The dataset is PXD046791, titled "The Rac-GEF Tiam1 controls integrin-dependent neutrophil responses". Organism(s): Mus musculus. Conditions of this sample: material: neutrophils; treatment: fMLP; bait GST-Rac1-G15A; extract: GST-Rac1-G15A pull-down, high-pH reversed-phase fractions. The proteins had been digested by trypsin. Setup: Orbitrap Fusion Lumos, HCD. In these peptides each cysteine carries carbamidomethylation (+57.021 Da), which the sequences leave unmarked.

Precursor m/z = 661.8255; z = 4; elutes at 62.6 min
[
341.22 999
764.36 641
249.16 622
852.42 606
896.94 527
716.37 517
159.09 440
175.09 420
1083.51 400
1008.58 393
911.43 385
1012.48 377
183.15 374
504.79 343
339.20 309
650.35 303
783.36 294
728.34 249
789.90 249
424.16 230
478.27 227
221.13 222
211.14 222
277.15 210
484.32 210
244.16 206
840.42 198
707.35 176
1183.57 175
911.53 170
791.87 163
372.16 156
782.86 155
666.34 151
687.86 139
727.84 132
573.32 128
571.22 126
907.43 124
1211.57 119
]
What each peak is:
y2 +PK	244.16
y3 +P	341.22
y4 +H	478.27
y7 +GGD	707.35
y8 +G	764.36
y9 +F	911.43
y10 +T	1012.48
y11 +A	1083.51
y12 +Q	1211.57
y14++ +GW	727.84
y15++ +Q	791.87
y17++ +PL	896.94
b6	650.35
b7 +W(ox)	852.42
y15-H2O++	782.86
y15-NH3++	783.36
PL-CO internal	183.15
PL internal	211.14
YI-CO internal	249.16
YI internal	277.15
PLQ internal	339.20
QGW internal	372.16
imm W	159.09
Match: SSKYIAW(ox)PLQGWQATFGGGDHPPK (0.70); alternatively anything else (0.30)
Neutral mass: 2643.273 Da